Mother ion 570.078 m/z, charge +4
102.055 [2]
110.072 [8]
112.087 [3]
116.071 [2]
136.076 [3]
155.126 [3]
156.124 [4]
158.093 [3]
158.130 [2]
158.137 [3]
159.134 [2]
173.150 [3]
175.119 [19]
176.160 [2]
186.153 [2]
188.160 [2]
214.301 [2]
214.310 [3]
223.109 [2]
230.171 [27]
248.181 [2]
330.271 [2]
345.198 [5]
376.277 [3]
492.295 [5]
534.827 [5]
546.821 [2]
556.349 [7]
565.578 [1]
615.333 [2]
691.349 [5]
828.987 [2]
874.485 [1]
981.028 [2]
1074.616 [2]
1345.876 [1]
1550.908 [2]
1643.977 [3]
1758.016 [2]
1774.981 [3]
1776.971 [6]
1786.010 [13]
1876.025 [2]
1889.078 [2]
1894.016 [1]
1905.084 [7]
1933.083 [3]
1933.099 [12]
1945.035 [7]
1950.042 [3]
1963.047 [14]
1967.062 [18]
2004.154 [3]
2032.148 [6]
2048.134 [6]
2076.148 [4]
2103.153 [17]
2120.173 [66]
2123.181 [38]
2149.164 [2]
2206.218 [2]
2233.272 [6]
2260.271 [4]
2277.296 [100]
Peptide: [TMT6plex]-DTSTGHK[TMT6plex]NK[TMT6plex]EFVAR
Posterior probability: 99%
Modifications: a TMT 6/10/11-plex tag on the N-terminus, a TMT 6/10/11-plex tag on K7 and a TMT 6/10/11-plex tag on K9; Chemical formula: C91[13C]12H168N25[15N]3O29; Monoisotopic mass: 2276.2846 Da; Share of listed intensity explained: 47%; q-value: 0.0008; Source protein: DNA-dependent protein kinase catalytic subunit (PRKDC, P78527); Location: 3544-3557; Organism: Homo sapiens
Peak assignments:
102.055 [2] [imm E]
110.072 [8] [imm H]
112.087 [3] [imm R-NH3]
116.071 [2] [?]
136.076 [3] [?]
155.126 [3] [?]
156.124 [4] [?]
158.093 [3] [y1-NH3]
158.130 [2] [?]
158.137 [3] [?]
159.134 [2] [?]
173.150 [3] [?]
175.119 [19] [y1]
176.160 [2] [?]
186.153 [2] [?]
188.160 [2] [?]
214.301 [2] [?]
214.310 [3] [?]
223.109 [2] [?]
230.171 [27] [intact tag]
248.181 [2] [?]
330.271 [2] [?]
345.198 [5] [b1]
376.277 [3] [?]
492.295 [5] [y4]
534.827 [5] [?]
546.821 [2] [y7++]
556.349 [7] [?]
565.578 [1] [precursor-H2O++++]
615.333 [2] [?]
691.349 [5] [b5]
828.987 [2] [b9++]
874.485 [1] [?]
981.028 [2] [?]
1074.616 [2] [?]
1345.876 [1] [?]
1550.908 [2] [?]
1643.977 [3] [y10]
1758.016 [2] [a10]
1774.981 [3] [?]
1776.971 [6] [?]
1786.010 [13] [b10]
1876.025 [2] [?]
1889.078 [2] [?]
1894.016 [1] [?]
1905.084 [7] [a11]
1933.083 [3] [b11]
1933.099 [12] [y13]
1945.035 [7] [?]
1950.042 [3] [?]
1963.047 [14] [?]
1967.062 [18] [?]
2004.154 [3] [a12]
2032.148 [6] [b12]
2048.134 [6] [?]
2076.148 [4] [?]
2103.153 [17] [?]
2120.173 [66] [?]
2123.181 [38] [?]
2149.164 [2] [?]
2206.218 [2] [?]
2233.272 [6] [?]
2260.271 [4] [?]
2277.296 [100] [precursor]

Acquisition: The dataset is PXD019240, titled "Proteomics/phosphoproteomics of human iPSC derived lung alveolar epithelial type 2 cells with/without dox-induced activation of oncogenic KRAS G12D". Derived from Homo sapiens. The sample: strain: iPSC line with NKX2-1 GFP and SFTPC tdTomato reporters; material: iPSC-derived alveolar epithelial type 2 cells; genotype: doxycycline-inducible KRAS G12D in AAVS1; extract: whole proteome; tmt mix: doxycycline vs vehicle. Enzyme used for proteolysis: trypsin. The experiment used Q Exactive HF-X as its mass spectrometer. These are deconvoluted peaks, so an ion of higher charge, the precursor included, can appear at its 1+ m/z.